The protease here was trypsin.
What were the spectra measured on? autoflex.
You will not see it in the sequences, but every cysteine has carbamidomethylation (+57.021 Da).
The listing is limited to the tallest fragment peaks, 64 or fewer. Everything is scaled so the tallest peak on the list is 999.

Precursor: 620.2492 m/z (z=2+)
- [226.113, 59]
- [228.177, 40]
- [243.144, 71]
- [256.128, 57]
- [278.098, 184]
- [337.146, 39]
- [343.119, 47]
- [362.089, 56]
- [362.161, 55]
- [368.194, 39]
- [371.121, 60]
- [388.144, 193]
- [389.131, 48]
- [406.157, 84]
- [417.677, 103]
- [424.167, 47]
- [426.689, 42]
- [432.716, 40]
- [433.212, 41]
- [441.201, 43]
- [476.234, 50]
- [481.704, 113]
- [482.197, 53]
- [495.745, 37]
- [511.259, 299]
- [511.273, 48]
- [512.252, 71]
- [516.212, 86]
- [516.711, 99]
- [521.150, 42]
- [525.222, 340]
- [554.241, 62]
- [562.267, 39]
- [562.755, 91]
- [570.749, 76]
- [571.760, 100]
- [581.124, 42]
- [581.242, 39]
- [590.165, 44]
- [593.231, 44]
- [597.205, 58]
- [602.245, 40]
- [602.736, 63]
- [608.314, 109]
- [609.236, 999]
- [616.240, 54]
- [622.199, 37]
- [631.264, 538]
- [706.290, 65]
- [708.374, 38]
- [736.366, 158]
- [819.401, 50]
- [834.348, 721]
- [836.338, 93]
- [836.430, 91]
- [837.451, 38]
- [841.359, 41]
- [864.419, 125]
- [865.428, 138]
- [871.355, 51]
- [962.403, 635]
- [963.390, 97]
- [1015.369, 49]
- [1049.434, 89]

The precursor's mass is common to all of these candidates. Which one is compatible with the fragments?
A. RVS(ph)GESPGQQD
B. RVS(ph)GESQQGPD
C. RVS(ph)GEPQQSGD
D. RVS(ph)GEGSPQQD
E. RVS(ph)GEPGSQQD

Result: C, RVS(ph)GEPQQSGD. b and y ions matched to peaks: 2 for A, 2 for B, 11 for C, 2 for D and 3 for E.

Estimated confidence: 0.99
What each peak is:
- 278.098: y3
- 388.144: y4-H2O
- 389.131: y4-NH3
- 406.157: y4
- 417.677: b7++
- 432.716: b8-H3PO4++
- 476.234: b9-H3PO4++
- 481.704: b8++
- 511.259: b5-H3PO4
- 516.711: b9-NH3++
- 525.222: b9++
- 581.242: a5
- 608.314: b6-H3PO4
- 609.236: b5
- 631.264: y6
- 706.290: b6
- 736.366: b7-H3PO4
- 834.348: b7
- 864.419: b8-H3PO4
- 865.428: b8-H3PO4 isotope
- 962.403: b8
- 1049.434: b9